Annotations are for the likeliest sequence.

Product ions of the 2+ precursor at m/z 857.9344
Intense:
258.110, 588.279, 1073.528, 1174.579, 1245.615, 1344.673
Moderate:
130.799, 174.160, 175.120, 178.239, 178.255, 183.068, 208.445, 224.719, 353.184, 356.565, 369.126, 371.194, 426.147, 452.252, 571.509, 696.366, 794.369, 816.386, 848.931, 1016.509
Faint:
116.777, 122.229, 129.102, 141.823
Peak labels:
ion	m/z
y1 +R	175.12
y5	588.28
y7 +LD	816.39
y9 +SI	1016.51
y10 +G	1073.53
y11 +T	1174.58
y12 +A	1245.62
y13 +V	1344.67
b2 +QE	258.11
b3 +L	371.19
b3-H2O	353.18
b4-H2O	452.25
precursor-H2O++	848.93
Interpretation: QELVATGSILDSNPDR
Reliability: confident, 99%
Close rivals: none found
PTMs: none
Molecular formula: C71H119N21O28
Monoisotopic mass: 1713.8533 Da
Mass error: +0.5 ppm
Share of listed intensity explained: 65%
Bonds covered: 9 of 15
Source protein: Pre-rRNA-processing protein TSR1 homolog (tag-151, Q19329)
Observed mass: 1713.854 Da

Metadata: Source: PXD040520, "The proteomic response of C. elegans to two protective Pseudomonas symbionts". The sample under study is from Caenorhabditis elegans. The study asks how two protective Pseudomonas isolates from the natural C. elegans microbiota change the host proteome. Wild-type worms were raised on peptone-free medium plates with lawns of P. lurida MYb11, P. fluorescens MYb115 or the control E. coli OP50, and were harvested as young adults, with four biological replicates per diet. Conditions of this sample: material: whole body; genotype: wild type; treatment: Pseudomonas lurida MYb11; time: 12 h post L4 (young adult); medium: peptone-free medium plates. Enzyme: trypsin. The mass spectrometer used was Orbitrap Fusion Lumos, with HCD as the fragmentation method.